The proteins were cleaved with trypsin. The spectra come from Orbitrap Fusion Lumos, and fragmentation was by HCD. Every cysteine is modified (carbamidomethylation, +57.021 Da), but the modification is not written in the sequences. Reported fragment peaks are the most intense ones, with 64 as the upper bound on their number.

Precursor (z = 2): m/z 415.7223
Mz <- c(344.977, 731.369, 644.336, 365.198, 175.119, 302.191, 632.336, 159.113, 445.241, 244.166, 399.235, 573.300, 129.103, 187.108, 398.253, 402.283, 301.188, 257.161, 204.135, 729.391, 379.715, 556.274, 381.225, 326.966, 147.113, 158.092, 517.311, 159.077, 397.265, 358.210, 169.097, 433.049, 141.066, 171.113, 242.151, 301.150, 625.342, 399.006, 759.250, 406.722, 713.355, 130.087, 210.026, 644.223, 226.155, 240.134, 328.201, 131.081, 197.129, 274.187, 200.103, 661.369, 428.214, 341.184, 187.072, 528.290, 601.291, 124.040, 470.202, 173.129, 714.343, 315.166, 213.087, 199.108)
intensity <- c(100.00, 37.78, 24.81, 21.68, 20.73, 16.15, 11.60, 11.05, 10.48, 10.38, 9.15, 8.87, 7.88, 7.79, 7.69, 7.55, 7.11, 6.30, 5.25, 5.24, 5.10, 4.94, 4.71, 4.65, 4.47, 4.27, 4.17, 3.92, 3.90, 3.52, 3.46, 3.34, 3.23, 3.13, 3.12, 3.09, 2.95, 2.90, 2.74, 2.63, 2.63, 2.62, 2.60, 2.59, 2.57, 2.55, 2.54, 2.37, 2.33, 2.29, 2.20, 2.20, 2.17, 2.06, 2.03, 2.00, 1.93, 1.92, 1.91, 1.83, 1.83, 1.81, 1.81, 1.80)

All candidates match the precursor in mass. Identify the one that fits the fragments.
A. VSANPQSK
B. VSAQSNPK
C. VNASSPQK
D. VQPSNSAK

VSAQSNPK, choice B. Matched fragment ions of the b and y series: 5 for A, 8 for B, 3 for C and 2 for D.

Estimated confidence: high, 99%
Assignments: 129.10 [y1-H2O+]; 130.09 [y1-NH3+]; 147.11 [y1+]; 159.11 [a2+]; 169.10 [b2-H2O+]; 187.11 [b2+]; 226.16 [y2-H2O+]; 240.13 [b3-H2O+]; 244.17 [y2+]; 341.18 [y3-NH3+]; 358.21 [y3+]; 406.72 [prec-H2O++]; 428.21 [y4-NH3+]; 445.24 [y4+]; 556.27 [y5-NH3+]; 573.30 [y5+]; 644.34 [y6+]; 713.36 [y7-H2O+]; 714.34 [y7-NH3+]; 731.37 [y7+]